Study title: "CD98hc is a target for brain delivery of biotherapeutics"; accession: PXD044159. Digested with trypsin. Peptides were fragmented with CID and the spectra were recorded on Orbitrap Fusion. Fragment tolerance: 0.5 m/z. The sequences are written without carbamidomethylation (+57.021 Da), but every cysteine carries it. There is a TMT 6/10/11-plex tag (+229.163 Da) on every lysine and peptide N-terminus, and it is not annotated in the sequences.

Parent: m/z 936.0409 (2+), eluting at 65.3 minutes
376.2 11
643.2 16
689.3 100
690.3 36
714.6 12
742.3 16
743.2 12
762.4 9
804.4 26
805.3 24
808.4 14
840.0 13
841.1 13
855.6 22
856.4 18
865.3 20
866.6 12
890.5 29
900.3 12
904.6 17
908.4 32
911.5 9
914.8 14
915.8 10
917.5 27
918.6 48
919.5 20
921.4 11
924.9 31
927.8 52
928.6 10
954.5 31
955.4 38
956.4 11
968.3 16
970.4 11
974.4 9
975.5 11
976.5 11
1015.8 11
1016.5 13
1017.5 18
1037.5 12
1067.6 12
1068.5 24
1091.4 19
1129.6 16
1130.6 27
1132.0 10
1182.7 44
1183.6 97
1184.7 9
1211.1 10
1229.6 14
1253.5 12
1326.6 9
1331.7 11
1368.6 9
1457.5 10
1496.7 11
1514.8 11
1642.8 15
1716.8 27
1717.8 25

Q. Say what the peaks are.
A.
- y1 +K, 376.2
- y4 +GQQ, 689.3
- y5 +D, 804.4
- y6 +I, 917.5
- y7 +V, 1016.5
- y8 +L, 1129.6
- b5, 643.2
- b6 +V, 742.3
- b7 +L, 855.6
- b8 +V, 954.5
- b9 +I, 1067.6
- b10 +D, 1182.7
- y4 13C, 690.3

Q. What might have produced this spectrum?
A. GAGNNVLVIDGQQK
Posterior probability: 0.99